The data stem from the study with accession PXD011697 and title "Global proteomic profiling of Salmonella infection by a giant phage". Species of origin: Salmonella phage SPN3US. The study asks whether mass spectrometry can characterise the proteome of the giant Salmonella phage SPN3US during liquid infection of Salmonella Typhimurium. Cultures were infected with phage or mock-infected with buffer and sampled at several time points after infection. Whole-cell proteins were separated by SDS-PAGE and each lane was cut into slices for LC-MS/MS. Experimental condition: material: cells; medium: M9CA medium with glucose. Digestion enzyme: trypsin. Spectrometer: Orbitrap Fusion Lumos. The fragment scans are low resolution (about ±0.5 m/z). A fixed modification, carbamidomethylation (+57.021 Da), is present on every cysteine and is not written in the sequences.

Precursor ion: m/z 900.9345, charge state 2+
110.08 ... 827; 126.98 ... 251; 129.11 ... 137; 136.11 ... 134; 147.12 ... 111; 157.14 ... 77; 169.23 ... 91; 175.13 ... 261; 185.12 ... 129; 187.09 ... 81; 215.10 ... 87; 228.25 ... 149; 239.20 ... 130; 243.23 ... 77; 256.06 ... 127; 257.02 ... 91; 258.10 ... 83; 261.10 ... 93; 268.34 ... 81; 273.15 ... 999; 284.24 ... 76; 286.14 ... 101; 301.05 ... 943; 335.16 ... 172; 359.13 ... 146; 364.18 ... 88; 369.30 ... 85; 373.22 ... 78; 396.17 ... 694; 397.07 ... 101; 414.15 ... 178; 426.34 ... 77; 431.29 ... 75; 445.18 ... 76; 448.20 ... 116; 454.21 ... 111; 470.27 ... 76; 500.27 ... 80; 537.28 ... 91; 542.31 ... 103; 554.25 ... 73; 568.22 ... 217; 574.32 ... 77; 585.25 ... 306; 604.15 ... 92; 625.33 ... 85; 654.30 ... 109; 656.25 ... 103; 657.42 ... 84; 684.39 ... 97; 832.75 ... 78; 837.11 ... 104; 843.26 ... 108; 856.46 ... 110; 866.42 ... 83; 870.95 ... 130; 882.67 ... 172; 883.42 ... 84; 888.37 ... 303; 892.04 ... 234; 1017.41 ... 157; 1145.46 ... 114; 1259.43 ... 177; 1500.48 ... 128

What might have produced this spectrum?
{"HYLQNQEGFVHICR": "almost certain"}

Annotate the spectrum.
273.15: a2
301.05: b2
396.17: b3-H2O
585.25: y4
888.37: y7
175.13: y1
892.04: precursor-H2O++
568.22: y4-NH3
414.15: b3
1259.43: y10
335.16: y2
1017.41: y8
136.11: imm. Y
448.20: y3
1145.46: y9
542.31: b4
656.25: b5
397.07: b3-H2O 13C
684.39: y5
832.75: y13++
157.14: y1-H2O
445.18: y7++
431.29: y3-NH3